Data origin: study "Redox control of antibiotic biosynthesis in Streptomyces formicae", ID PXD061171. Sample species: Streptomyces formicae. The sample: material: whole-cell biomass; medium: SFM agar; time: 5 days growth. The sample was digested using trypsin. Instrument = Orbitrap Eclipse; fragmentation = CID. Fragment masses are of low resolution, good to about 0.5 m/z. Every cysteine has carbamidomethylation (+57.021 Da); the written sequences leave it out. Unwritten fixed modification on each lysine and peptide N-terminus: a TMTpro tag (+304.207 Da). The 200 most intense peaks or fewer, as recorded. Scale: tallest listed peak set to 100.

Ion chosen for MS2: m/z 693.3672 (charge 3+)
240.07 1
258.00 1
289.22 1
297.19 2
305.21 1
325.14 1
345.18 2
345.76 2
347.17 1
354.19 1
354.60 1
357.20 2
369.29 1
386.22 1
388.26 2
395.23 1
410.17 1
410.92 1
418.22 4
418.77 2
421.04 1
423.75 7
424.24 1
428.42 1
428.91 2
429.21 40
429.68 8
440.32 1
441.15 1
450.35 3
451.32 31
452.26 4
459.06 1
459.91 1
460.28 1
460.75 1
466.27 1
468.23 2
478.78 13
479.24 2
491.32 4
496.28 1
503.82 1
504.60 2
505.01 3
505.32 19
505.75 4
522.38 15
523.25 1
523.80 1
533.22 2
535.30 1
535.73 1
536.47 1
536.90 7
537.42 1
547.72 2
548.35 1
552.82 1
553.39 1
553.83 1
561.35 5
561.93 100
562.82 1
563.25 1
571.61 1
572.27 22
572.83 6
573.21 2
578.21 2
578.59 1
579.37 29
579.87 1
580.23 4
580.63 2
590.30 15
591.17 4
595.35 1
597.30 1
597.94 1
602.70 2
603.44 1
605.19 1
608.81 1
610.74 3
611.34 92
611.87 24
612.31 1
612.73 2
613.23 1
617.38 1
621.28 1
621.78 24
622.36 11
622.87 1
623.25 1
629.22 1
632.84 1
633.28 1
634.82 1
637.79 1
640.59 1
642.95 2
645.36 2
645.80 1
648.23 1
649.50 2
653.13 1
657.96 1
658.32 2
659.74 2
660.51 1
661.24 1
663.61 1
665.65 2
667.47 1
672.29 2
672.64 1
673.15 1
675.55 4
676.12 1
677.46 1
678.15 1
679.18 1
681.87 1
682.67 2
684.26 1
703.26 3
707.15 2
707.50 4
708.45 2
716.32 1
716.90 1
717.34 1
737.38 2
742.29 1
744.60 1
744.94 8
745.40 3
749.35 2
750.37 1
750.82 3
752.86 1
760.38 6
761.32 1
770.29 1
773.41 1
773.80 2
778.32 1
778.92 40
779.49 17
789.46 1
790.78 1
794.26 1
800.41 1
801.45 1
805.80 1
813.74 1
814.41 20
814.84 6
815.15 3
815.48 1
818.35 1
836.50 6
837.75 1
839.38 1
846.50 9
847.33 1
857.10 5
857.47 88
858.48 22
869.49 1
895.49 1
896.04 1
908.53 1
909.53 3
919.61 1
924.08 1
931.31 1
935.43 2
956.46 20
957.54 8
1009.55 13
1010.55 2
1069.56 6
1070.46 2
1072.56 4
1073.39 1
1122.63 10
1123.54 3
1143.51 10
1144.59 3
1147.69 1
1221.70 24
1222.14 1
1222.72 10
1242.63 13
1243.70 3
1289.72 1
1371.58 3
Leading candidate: LNEQGYIVPGLGDAGDR
How sure: 99%
Also possible: nothing close
Formula: C84[13C]7H145N23[15N]2O30; Precursor error: +1.6 ppm; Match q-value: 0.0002; Source protein: Uracil phosphoribosyltransferase (upp, A0A291QB59); Location: 189-205; Protein's organism: Streptomyces formicae; Stretches of unproven order: L1-G5, D13-R17
Matched peaks: {"429.21": "y9²⁺", "478.78": "y10²⁺", "505.32": "b6²⁺", "533.22": "y5", "561.93": "b7²⁺", "572.27": "y6-H2O", "590.30": "y6", "591.17": "y6+i", "611.34": "b8²⁺", "703.26": "y7", "744.94": "b11²⁺", "760.38": "y8", "761.32": "y8+i", "846.50": "b5", "847.33": "b5+i", "857.47": "y9", "858.48": "y9+i", "956.46": "y10", "957.54": "y10+i", "1009.55": "b6", "1010.55": "b6+i", "1069.56": "y11", "1070.46": "y11+i", "1122.63": "b7", "1123.54": "b7+i", "1221.70": "b8"}